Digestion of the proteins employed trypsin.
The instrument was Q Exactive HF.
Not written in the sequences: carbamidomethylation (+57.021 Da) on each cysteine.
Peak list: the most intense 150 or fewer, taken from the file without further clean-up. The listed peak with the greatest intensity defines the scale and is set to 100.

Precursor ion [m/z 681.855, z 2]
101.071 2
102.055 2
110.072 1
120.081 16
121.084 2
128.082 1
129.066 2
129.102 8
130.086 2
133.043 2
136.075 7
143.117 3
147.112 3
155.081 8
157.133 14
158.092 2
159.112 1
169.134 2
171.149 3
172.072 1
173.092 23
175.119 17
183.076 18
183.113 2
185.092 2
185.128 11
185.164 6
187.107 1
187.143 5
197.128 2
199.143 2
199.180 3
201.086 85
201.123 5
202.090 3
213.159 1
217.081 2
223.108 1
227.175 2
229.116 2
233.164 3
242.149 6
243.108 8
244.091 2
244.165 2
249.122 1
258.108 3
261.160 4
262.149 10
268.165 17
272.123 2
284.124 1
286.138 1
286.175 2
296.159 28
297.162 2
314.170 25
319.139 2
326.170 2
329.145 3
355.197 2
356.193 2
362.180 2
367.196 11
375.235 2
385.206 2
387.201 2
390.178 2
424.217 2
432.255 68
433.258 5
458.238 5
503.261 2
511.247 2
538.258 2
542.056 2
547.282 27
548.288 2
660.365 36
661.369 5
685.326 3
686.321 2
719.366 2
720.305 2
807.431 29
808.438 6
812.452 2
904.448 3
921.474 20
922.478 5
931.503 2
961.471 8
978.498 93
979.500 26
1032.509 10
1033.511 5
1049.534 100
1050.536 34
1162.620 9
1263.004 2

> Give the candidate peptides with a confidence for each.
EAIAGNFLDGLSR
Match probability: 99%
Alternative assignments: nothing close

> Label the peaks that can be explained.
1049.53 = y10 | 978.50 = y9 | 201.09 = b2 | 432.26 = y4 | 660.37 = y6 | 1050.54 = y10 M+1 | 807.43 = y7 | 296.16 = b3-H2O | 547.28 = y5 | 979.50 = y9 M+1 | 314.17 = b3 | 173.09 = a2 | 921.47 = y8 | 183.08 = b2-H2O | 175.12 = y1 | 120.08 = Imm-F | 157.13 = internal AI-CO | 185.13 = internal AI | 367.20 = b4-H2O | 1032.51 = y10-NH3 | 262.15 = y2 | 1162.62 = y11 | 961.47 = y9-NH3 | 243.11 = internal AGN | 808.44 = y7 M+1 | 242.15 = internal IAG | 201.12 = internal LS | 433.26 = y4 M+1 | 661.37 = y6 M+1 | 922.48 = y8 M+1 | 1033.51 = y10-NH3 M+1 | 261.16 = internal FL | 904.45 = y8-NH3 | 685.33 = b7-H2O | 202.09 = b2 M+1 | 233.16 = internal FL-CO | 390.18 = internal AGNF | 548.29 = y5 M+1 | 286.18 = a3 | 385.21 = b4 | 375.24 = y3 | 424.22 = b5-H2O | 121.08 = Imm-F M+1 | 538.26 = b6-H2O | 183.11 = internal LS-H2O | 102.06 = a1 | 158.09 = y1-NH3 | 101.07 = internal AG-CO | 229.12 = internal LD | 319.14 = internal GNF | 297.16 = b3-H2O M+1 | 129.07 = internal AG | 356.19 = internal IAGN | 286.14 = internal LDG | 172.07 = internal GN

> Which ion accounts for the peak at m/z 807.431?
The identity of the m/z 807.431 peak is y7: the last 7 residues (FLDGLSR), charge 1+.